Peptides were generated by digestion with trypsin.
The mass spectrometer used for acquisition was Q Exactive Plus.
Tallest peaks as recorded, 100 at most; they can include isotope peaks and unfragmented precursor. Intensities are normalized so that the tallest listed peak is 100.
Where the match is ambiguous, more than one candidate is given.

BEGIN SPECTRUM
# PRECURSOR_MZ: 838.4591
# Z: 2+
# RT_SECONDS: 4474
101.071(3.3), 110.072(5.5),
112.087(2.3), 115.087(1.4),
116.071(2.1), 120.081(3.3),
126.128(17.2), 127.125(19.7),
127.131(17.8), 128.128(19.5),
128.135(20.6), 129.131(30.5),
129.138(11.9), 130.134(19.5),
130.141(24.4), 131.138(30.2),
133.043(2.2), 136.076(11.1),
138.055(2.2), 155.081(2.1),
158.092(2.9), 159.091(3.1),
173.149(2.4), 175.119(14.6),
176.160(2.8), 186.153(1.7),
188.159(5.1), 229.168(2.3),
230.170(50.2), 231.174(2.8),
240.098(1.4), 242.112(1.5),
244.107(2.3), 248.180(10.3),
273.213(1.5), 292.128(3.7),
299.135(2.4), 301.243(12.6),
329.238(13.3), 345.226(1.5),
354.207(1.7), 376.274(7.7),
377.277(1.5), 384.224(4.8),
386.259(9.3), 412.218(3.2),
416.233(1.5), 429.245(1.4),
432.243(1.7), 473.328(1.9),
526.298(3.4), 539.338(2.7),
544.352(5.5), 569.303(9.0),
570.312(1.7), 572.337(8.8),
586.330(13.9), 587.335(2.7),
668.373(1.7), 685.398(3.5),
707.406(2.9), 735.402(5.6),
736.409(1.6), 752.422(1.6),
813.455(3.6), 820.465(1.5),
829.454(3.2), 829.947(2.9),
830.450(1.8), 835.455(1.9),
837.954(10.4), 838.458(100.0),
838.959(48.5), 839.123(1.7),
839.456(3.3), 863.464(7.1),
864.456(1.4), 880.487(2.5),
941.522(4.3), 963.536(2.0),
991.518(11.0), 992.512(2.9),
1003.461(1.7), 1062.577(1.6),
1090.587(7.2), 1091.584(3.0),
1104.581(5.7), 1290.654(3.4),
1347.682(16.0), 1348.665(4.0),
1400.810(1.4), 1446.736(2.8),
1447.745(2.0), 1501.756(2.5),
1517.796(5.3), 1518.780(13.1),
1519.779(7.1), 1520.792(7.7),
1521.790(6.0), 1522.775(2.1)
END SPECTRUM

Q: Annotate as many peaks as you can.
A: 175.12 = y1, 345.23 = y3, 586.33 = y6, 685.40 = y7, 813.46 = y8, 941.52 = y9, 1104.58 = y10, 1290.65 = y11, 1347.68 = y12, 329.24 = b1, 386.26 = b2, 572.34 = b3, 735.40 = b4, 863.46 = b5, 991.52 = b6, 1090.59 = b7, 158.09 = y1-NH3, 569.30 = y6-NH3, 668.37 = y7-NH3, 301.24 = a1, 707.41 = a4, 829.45 = p-H2O(2+), 838.46 = p(2+), 155.08 = int. PG, 242.11 = int. PGS, 244.11 = int. GW, 292.13 = int. YQ, 299.14 = int. PGSG, 412.22 = int. PGSGL, 101.07 = immonium Q, 112.09 = immonium R-NH3, 136.08 = immonium Y, 159.09 = immonium W, 230.17 = cleaved tag, 126.13 = reporter, 127.13 = reporter, 127.13 = reporter, 128.13 = reporter, 128.14 = reporter, 129.13 = reporter, 129.14 = reporter, 130.13 = reporter, 130.14 = reporter, 131.14 = reporter, 231.17 = cleaved tag+i, 587.34 = y6+i, 736.41 = b4+i, 838.96 = p(2+)+i, 839.46 = p(2+)+2i, 1091.58 = b7+i

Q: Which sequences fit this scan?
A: (+229.16)-VGWYQQVPGSGLR [confident, 99%]